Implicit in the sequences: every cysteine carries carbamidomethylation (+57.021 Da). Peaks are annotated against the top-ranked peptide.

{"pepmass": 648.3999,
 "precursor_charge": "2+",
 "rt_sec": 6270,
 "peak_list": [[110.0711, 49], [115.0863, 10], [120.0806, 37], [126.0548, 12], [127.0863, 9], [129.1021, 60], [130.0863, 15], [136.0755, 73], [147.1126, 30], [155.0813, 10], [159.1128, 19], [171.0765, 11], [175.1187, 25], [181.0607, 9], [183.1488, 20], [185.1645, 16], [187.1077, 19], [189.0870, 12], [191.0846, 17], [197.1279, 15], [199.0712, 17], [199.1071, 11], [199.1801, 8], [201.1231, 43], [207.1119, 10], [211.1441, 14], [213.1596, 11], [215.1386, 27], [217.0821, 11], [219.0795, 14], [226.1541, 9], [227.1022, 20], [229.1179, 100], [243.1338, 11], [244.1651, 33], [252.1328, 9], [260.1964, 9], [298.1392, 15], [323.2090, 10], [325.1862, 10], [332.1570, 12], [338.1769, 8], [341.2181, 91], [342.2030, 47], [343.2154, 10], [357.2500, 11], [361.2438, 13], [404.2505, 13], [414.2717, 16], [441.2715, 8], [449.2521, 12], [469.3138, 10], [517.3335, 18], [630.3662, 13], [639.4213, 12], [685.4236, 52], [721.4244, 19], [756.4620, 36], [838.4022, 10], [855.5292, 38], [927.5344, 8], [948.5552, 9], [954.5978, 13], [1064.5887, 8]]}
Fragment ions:
b(2): 229.12
y(1)-H2O: 129.10
y(7): 685.42
b(3): 342.20
a(2): 201.12
y(9): 855.53
y(8): 756.46
y(1): 147.11
y(5): 517.33
y(1)-NH3: 130.09
y(10): 954.60
y(3): 361.24
y(7)^2: 343.22
int. PAGV: 325.19
y(2): 260.20
b(4): 441.27
Rank 1: VELVVAPAGVTLK
Reliability: 0.99
Other candidates: none
Elemental formula: C60H106N14O17 | Calculated mass: 1294.7860 Da | Precursor mass error: -0.6 ppm | Cleavages seen: 9 of 12 | Source protein: Inosine-5'-monophosphate dehydrogenase 1 (Impdh1, P50096) | Position in protein: 183-195 | Taxon: Mus musculus | Observed mass: 1294.785 Da | Order not fixed by the main ion series: V1-E2, P7-A8, G9-V10

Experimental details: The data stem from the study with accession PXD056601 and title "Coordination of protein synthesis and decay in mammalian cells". Organism of origin: Mus musculus. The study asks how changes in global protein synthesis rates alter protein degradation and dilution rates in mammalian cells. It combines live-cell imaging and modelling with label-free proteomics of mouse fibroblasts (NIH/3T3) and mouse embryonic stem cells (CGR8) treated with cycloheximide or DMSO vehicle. Protein digestion was performed with trypsin. Peptides were fragmented with HCD and the spectra were recorded on Orbitrap Exploris 480.